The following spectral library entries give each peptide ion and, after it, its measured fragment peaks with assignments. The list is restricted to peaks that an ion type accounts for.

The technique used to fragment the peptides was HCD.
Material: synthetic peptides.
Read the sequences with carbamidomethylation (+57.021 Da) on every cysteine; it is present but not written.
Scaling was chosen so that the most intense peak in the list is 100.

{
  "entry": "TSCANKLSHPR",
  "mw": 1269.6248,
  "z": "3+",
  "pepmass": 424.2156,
  "mass_to_charge": [110.071,133.043,161.092,175.119,189.087,248.635,272.171,305.178,361.521,390.533,409.230,417.734,418.211,426.246,461.764,491.232,496.262,532.776,533.268,541.779,576.289,585.295,609.346,737.441,851.488],
  "y": [2,6,19,5,21,2,13,3,17,26,7,3,35,8,30,3,17,4,6,100,2,50,7,2,3],
  "ann": ["imm. H","imm. C(cam)","a2","y1","b2","y4++","y2","y5++","y9+++","y10+++","y3","y7-NH3++","prec-H2O+++","y7++","y8++","b9-H2O++","y4","y9-H2O++","y9-NH3++","y9++","y10-H2O++","y10++","y5","y6","y7"]
}
Confidence: 99%

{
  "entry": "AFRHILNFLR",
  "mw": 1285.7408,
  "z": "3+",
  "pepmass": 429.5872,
  "mass_to_charge": [120.081,175.119,191.118,199.180,219.113,227.175,228.134,233.165,256.640,261.160,262.118,271.176,288.203,313.182,323.190,331.703,369.724,375.215,388.245,405.909,418.241,423.584,423.913,426.746,435.271,456.775,484.279,495.246,500.280,512.273,526.312,532.288,534.825,549.314,597.363,599.845,608.360,625.357,645.376,662.398,738.441,775.482,852.487],
  "y": [5,7,3,5,1,3,2,1,13,1,1,2,8,29,1,3,27,6,2,3,3,3,16,17,21,2,2,2,5,84,2,5,12,100,4,1,13,34,2,52,2,4,1],
  "ann": ["imm. F","y1","a2","internal IL-CO","b2","internal IL","internal LN","internal FL-CO","b4++","internal FL","internal NF","y2-NH3","y2","b5++","y5-NH3++","y5++","b6++","b3","y6++","y9+++","y3-NH3","prec-H2O+++","prec-NH3+++","b7++","y3","y7++","a4","b4-NH3","b8++","b4","y8-NH3++","y4-NH3","y8++","y4","a5","y9-NH3++","y9++","b5","y5-NH3","y5","b6","y6","b7"]
}
Confidence: 99%